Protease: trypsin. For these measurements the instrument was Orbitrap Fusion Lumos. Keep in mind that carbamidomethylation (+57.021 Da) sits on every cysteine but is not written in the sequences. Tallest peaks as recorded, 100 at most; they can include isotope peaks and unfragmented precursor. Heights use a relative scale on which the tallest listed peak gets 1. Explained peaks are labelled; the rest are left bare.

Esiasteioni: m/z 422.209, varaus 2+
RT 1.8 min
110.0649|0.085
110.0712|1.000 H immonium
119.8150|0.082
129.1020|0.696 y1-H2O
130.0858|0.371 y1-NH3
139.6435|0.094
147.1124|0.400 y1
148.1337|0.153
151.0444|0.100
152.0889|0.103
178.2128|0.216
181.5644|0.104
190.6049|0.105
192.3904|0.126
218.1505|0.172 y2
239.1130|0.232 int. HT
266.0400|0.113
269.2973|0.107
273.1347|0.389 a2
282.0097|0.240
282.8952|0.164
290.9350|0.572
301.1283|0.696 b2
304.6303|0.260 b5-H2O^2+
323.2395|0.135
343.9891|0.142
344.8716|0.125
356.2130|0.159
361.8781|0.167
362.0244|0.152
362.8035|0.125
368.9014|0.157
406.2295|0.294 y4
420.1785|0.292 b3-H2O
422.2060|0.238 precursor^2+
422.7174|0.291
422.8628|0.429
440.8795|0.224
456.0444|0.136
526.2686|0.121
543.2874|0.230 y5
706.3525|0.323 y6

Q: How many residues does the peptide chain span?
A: Number of residues: 7.

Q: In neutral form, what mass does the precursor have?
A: 842.403 Da, i.e. (m/z − 1.00728) × 2.

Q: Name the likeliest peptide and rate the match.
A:
- HYHTSAK (99%)

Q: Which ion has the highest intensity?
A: The peak at m/z 110.0712 is assigned to H immonium, which represents the immonium ion of histidine.

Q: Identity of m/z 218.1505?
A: m/z 218.1505 is assigned as y2, that is, the last 2 residues (AK), charge 1+.

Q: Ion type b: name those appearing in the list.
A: b2.

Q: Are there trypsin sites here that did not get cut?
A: No missed cleavages.